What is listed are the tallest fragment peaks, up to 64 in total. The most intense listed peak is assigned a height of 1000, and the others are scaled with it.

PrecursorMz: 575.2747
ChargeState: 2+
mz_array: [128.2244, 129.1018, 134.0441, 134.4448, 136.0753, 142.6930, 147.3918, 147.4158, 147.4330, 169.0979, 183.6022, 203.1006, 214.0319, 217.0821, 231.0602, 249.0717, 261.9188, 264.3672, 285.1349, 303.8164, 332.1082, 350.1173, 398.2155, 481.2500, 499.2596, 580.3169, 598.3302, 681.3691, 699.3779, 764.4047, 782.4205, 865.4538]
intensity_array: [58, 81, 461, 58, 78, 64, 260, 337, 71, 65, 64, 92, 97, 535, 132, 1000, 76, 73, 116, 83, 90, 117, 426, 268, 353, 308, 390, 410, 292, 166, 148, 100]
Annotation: y1 +D 134.0441, y2 +D 249.0717, y3 +T 350.1173, b3 +IFH 398.2155, b4 +T 499.2596, b5 +V 598.3302, b6 +T 699.3779, y2-H2O 231.0602, y3-H2O 332.1082, b4-H2O 481.2500, b5-H2O 580.3169, b6-H2O 681.3691, b7-H2O 782.4205, internal TT 203.1006, internal TD 217.0821, internal FH 285.1349
Potential peptides: {"IFHTVTTTDD": "secure, 99%"}
PTMs: none; Calculated monoisotopic mass: 1148.5350 Da; Neutral mass: 1148.535 Da; Termini: one end was not made by the enzyme; Order not shown by the fragments: I1-H3

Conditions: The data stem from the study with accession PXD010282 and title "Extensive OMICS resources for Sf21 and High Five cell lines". The study's record names Spodoptera frugiperda and Trichoplusia ni. Experimental condition: strain: High Five; material: cells; extract: tryptic peptides, high pH reversed-phase prefractionated; method: MaxQuant Andromeda peak list, HCD FTMS. Protease: trypsin. Where isotope peaks gave a fragment's charge, it was converted to its singly charged m/z.